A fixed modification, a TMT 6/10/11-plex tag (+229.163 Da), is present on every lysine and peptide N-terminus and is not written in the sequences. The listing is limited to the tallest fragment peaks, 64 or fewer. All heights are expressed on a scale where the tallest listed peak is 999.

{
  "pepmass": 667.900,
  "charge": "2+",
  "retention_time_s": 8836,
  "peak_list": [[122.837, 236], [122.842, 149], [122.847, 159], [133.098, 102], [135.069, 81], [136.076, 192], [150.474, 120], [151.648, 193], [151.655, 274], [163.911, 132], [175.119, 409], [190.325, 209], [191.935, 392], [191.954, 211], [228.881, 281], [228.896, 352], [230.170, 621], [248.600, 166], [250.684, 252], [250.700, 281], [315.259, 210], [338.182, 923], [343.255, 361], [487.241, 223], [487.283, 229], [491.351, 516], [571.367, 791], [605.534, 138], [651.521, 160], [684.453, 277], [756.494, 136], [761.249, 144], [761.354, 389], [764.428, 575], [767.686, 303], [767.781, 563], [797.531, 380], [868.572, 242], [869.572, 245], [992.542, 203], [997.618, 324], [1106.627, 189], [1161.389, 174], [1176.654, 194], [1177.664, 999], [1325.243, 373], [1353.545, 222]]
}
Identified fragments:
  175.119 y_1 +R
  338.182 y_2 +Y
  764.428 y_6
  992.542 y_8 +LD
  343.255 b_1 +L
  571.367 b_3 +LD
  684.453 b_4 +I
  797.531 b_5 +L
  868.572 b_6 +A
  997.618 b_7 +E
  315.259 a_1
  136.076 imm. Y
  230.170 whole tag
  869.572 b_6 iso1
Plausible peptides:
  LLDILAEYR - confident, 99%
Formula: C59[13C]4H104N13[15N]O17; Matched intensity: 40%; Backbone bonds with an ion: 7 of 8; Protein match: DNA-binding protein (BWR10_11125, A0A0D6U5I7); Residues: 36-44; Organism: Lacticaseibacillus rhamnosus

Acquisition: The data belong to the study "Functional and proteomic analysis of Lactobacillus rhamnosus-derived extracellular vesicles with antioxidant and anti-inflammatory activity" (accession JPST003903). Derived from Lacticaseibacillus rhamnosus. The sample: strain: BS-Pro-8 (KCTC 15876BP); material: bacterial vesicles (extracellular vesicles and cell-derived vesicles, pooled); method: TMT 6-plex, nano-LC C18, Orbitrap Exploris 480; tmt channels: extracellular vesicles and cell-derived vesicles. Proteins were cut into peptides with trypsin. The fragmentation method was HCD.